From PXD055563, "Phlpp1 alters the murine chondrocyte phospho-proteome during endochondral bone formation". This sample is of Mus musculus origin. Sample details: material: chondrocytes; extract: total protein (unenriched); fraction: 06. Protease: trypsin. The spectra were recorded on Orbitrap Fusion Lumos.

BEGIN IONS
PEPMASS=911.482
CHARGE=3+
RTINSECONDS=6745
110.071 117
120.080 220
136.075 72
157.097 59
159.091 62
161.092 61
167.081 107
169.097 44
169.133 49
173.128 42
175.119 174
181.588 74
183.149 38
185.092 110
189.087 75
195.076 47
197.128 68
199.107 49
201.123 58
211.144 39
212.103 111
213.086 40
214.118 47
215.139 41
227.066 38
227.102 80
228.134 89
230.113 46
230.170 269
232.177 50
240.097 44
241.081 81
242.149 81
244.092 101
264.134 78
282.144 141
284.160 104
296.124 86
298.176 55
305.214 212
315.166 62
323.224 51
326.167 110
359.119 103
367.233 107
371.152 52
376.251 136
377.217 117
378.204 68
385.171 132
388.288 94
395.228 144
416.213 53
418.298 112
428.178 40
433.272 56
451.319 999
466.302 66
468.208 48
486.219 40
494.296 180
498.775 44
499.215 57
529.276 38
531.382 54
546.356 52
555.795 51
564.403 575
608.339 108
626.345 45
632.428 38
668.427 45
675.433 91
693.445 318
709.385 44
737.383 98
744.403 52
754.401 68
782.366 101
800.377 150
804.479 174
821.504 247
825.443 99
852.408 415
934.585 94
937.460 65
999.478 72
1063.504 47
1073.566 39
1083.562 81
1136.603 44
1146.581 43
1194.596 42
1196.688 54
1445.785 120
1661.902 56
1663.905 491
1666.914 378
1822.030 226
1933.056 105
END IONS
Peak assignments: 451.319 (y1 +K(+304.21)); 564.403 (y2 +L); 693.445 (y3 +E); 821.504 (y4 +Q); 934.585 (y5 +L); 1196.688 (y7 +DF); 1933.056 (y14); 189.087 (b2 +TS); 416.213 (b4 +IN); 800.377 (b8); 1194.596 (b12); 675.433 (y3-H2O); 804.479 (y4-NH3); 284.160 (b3-H2O); 782.366 (b8-H2O); 1063.504 (b11-H2O); 161.092 (a2); 264.134 (PPS-H2O internal); 282.144 (PPS internal); 298.176 (PSI internal); 315.166 (SIN internal); 359.119 (NED internal); 385.171 (PSEA internal); 395.228 (PPSI internal); 428.178 (NPSE internal); 494.296 (PPSIV internal); 608.339 (PPSIVN internal); 120.080 (Imm-F); 305.214 (cleaved tag)
Shortlist:
* TSINPSEAPPSIVNEDFLQELK(+304.21) [90%]
Mods: a TMTpro tag on K22 | Calculated mass: 2731.4241 Da | Intensity explained: 43% | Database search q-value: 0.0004 | Precursor neutral mass: 2731.424 Da